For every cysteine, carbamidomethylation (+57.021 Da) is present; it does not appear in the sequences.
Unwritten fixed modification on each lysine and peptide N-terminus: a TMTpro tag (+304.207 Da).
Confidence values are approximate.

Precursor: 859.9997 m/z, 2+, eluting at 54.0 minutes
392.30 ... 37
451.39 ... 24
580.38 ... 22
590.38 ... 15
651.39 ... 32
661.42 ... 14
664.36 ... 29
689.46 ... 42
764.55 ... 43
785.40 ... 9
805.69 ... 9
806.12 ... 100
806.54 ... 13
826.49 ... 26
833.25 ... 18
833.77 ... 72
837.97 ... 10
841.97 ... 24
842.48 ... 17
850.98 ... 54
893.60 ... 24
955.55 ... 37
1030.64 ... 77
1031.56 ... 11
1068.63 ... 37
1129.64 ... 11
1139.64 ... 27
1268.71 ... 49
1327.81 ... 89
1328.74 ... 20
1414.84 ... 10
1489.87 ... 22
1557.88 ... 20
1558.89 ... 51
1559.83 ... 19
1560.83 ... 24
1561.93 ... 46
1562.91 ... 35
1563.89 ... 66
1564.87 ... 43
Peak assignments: y1 +K 451.39 | y2 +E 580.38 | y3 +A 651.39 | y4 +L 764.55 | y5 +E 893.60 | y6 +H 1030.64 | y7 +V 1129.64 | y9 +PT 1327.81 | y9^2+ 664.36 | b1 +S 392.30 | b3 +PT 590.38 | b4 +V 689.46 | b5 +H 826.49 | b6 +E 955.55 | b7 +L 1068.63 | b8 +A 1139.64 | b9 +E 1268.71 | a4 661.42 | parent-H2O^2+ 850.98 | y6 iso1 1031.56 | y9 iso1 1328.74
Rank 1: SPTVHELAEK
Confidence in the match: secure
Other possibilities: none found
Modified residues: only the fixed ones
Precursor mass error: -0.7 ppm
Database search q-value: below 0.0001
Protein match: RNA polymerase sigma factor (KY5_5371c, A0A291QFA0)
Residues: 193-202
Species: Streptomyces formicae
Observed mass: 1717.985 Da

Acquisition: The analysed material came from Streptomyces formicae. Conditions of this sample: material: whole-cell biomass; medium: SFM agar; time: 5 days growth. Proteins were digested with trypsin. The instrument in this experiment was Orbitrap Eclipse; ions were fragmented by CID. Expect fragment mass errors of up to 0.5 m/z.